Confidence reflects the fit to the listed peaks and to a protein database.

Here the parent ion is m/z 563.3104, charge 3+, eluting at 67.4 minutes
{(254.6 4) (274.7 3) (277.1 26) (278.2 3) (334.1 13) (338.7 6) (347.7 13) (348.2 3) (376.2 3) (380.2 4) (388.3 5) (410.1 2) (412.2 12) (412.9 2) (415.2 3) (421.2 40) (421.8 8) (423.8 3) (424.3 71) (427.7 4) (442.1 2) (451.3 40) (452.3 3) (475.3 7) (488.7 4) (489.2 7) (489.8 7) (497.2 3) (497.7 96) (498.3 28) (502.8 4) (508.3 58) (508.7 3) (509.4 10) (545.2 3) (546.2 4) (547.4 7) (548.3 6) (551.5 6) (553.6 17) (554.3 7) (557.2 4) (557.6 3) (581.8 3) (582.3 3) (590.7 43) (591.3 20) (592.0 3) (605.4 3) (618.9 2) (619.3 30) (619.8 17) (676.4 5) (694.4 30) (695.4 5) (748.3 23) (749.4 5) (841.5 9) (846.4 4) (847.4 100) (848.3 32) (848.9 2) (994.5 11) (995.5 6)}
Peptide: (+304.21)-DVDNVFEGGK(+304.21), secure
PTMs: a TMTpro tag on the N-terminus and a TMTpro tag on K10 | Error: +1.2 ppm | Share of listed intensity explained: 70% | Bonds covered: 5 of 9 | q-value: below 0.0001 | Neutral mass: 1686.909 Da | Residues the ladder does not order: D1-N4, E7-G8
Annotated peaks: y4++ 347.7, y5-H2O++ 412.2, y5++ 421.2, b5++ 424.3, y1 451.3, y1 isotope 452.3, b6++ 497.7, y2 508.3, y3-H2O 547.4, b8++ 590.7, b9++ 619.3, y4-H2O 676.4, y4 694.4, y4 isotope 695.4, b4 748.3, b4 isotope 749.4, y5 841.5, b5 847.4, b5 isotope 848.3, b6 994.5, b6 isotope 995.5

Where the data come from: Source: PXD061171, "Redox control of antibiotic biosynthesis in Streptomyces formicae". Sample from Streptomyces formicae. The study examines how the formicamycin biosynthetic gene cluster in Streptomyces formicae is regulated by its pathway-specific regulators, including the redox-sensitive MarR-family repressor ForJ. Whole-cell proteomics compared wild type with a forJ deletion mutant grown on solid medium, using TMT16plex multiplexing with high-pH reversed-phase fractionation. Sample details: material: whole-cell biomass; medium: SFM agar; time: 5 days growth. For digestion, trypsin was used. Instrument and fragmentation method: Orbitrap Eclipse, CID. Fragment tolerance: 0.5 m/z.